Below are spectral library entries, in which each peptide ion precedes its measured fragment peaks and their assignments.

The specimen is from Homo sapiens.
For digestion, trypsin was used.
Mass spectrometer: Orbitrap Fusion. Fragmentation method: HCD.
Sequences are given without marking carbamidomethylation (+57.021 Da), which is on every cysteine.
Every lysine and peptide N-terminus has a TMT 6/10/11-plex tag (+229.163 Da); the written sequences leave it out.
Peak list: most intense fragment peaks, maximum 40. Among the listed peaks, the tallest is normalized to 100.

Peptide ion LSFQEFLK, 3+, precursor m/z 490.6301
101.071	8	immonium Q
102.055	10	immonium E
104.071	10	?
120.081	86	immonium F
173.459	4	?
230.170	14	cleaved tag
231.113	3	?
233.165	6	?
241.082	10	?
315.259	3	a1
343.254	12	b1
344.697	6	?
375.272	5	?
376.275	100	y1
412.276	8	b2-18
430.286	46	b2
488.357	4	?
492.265	8	?
549.360	13	a3
559.345	7	b3-18
577.355	55	b3
594.382	24	?
605.350	6	?
636.429	42	y3
677.419	8	a4
705.414	46	b4
707.406	4	?
745.410	4	?
747.464	5	y4-18
763.419	44	?
765.475	21	y4
789.435	4	?
806.462	16	a5
817.430	9	b5-17
834.457	70	b5
848.509	5	?
876.504	6	y5-17
953.528	4	a6
964.499	3	b6-17
981.525	9	b6
Certainty: firm, 99%

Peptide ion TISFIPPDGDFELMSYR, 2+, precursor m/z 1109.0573
158.514	3	?
173.458	16	?
175.119	7	y1
230.170	15	cleaved tag
287.191	3	?
303.222	5	a1
331.217	18	b1
416.306	5	a2
444.301	15	b2
482.188	4	internal PPDGD
513.324	5	b3-18
531.334	27	b3
650.408	18	a4
660.392	15	b4-18
669.339	9	y5
677.393	4	?
678.402	70	b4
713.821	4	y12^2
758.301	6	?
759.440	3	?
759.945	3	?
763.491	16	a5
773.473	3	b5-18
790.481	5	?
791.487	66	b5
871.384	4	?
945.449	29	y7
1100.056	4	prec-18^2
1117.497	44	y9
1232.524	10	y10
1272.667	3	b10
1329.576	12	y11
1408.618	8	y12-18
1409.607	9	y12-17
1426.630	100	y12
1539.715	9	y13
1686.783	7	y14
1773.813	11	y15
1886.895	7	y16
1987.951	3	?
Certainty: firm, 99%